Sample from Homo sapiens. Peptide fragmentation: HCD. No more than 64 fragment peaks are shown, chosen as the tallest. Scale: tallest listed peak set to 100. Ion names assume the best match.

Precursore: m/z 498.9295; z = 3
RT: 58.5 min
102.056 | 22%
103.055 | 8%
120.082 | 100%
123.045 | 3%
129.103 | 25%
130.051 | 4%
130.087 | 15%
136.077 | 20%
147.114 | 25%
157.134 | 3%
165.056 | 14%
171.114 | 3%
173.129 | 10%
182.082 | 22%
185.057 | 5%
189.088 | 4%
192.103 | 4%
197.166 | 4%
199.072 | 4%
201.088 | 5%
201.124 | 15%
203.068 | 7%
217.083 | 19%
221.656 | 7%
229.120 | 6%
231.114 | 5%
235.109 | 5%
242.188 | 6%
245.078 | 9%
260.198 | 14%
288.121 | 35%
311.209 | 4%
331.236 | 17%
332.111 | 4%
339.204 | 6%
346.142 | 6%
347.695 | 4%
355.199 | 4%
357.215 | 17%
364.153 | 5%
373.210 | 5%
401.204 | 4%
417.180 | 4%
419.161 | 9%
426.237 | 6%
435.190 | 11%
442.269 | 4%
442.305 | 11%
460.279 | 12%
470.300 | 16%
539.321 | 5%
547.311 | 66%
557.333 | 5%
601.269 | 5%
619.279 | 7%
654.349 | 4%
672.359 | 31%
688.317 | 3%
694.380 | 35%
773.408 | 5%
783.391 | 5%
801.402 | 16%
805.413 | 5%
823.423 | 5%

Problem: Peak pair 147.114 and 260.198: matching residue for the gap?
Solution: Between the peaks lies a gap of 113.084, matching leucine or isoleucine (L/I), for which the residue mass is 113.084.

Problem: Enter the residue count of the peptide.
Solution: Residues: 13.

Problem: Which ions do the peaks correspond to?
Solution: 102.056 [imm. E], 120.082 [imm. F], 129.103 [y1-H2O], 130.087 [y1-NH3], 147.114 [y1], 173.129 [int(IS-CO)], 185.057 [int(SD-H2O)], 189.088 [int(SE-CO)], 199.072 [int(SE-H2O)], 201.088 [int(EA)], 201.124 [int(IS)], 203.068 [int(SD)], 217.083 [int(SE)], 229.120 [int(LD)], 235.109 [int(FS)], 242.188 [b2], 245.078 [int(DE)], 260.198 [y2], 288.121 [int(SEA)], 331.236 [y3], 332.111 [int(SDE)], 339.204 [b3-H2O], 346.142 [int(EFS-H2O)], 347.695 [y6^2], 357.215 [b3], 364.153 [int(EFS)], 401.204 [b7^2], 435.190 [int(FSEA)], 442.269 [y4-H2O], 442.305 [a4], 460.279 [y4], 470.300 [b4], 539.321 [b5-H2O], 547.311 [y5], 557.333 [b5], 654.349 [b6-H2O], 672.359 [b6], 694.380 [y6], 773.408 [a7], 783.391 [b7-H2O], 801.402 [b7], 805.413 [y7-H2O], 823.423 [y7]

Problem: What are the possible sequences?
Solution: KLDISDEFSEAIK [near certain]

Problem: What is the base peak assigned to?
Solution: m/z 120.082 is assigned as imm. F, that is, the immonium ion of phenylalanine.

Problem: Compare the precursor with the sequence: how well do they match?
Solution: Against the calculated m/z of 498.9277, the error is +3.6 ppm.

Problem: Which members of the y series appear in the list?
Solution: y1, y2, y3, y4, y5, y6 and y7.

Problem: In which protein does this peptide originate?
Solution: EH domain-containing protein 4 (EHD4, Q9H223), residues 196 to 208.